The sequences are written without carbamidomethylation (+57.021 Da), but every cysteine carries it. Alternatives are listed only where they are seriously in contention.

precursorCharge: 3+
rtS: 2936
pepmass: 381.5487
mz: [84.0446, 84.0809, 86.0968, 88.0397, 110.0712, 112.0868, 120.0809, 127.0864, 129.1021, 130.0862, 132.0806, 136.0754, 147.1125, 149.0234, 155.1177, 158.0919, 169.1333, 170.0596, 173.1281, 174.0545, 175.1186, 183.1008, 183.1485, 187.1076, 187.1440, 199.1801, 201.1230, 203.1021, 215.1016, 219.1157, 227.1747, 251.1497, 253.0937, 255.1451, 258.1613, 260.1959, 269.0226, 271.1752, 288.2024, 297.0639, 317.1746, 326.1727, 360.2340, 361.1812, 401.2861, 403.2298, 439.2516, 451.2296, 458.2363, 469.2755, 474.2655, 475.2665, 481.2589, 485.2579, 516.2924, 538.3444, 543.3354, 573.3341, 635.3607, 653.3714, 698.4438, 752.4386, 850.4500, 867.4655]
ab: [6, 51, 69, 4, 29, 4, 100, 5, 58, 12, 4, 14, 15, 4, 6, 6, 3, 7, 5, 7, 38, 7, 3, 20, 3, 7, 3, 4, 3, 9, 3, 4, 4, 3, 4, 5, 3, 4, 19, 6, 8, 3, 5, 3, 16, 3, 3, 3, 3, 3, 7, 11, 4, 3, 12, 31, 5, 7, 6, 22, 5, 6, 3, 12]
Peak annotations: 175.1186 (y1); 288.2024 (y2); 401.2861 (y3); 538.3444 (y4); 653.3714 (y5); 752.4386 (y6); 867.4655 (y7); 158.0919 (y1-NH3); 271.1752 (y2-NH3); 635.3607 (y5-H2O); 258.1613 (b2-H2O); 187.1076 (internal DV-CO); 199.1801 (internal LL-CO); 215.1016 (internal DV); 227.1747 (internal LL); 251.1497 (internal HL); 253.0937 (internal DH); 84.0809 (immonium K-NH3); 86.0968 (immonium L/I); 88.0397 (immonium D); 110.0712 (immonium H); 112.0868 (immonium R-NH3); 120.0809 (immonium F)
Sequences that fit:
  FKDVDHLLR [almost certain, 99%]
Precursor error: -0.1 ppm | Matched intensity: 62% | Cleavages seen: 7 of 8 | Neutral mass: 1141.624 Da | Residues whose order the peaks leave open: F1-K2

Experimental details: The specimen is from Schistosoma mansoni. Sample conditions: material: male posterior third (back end); time: adult, 45 days after mouse infection; sex: male. Enzyme used for proteolysis: trypsin.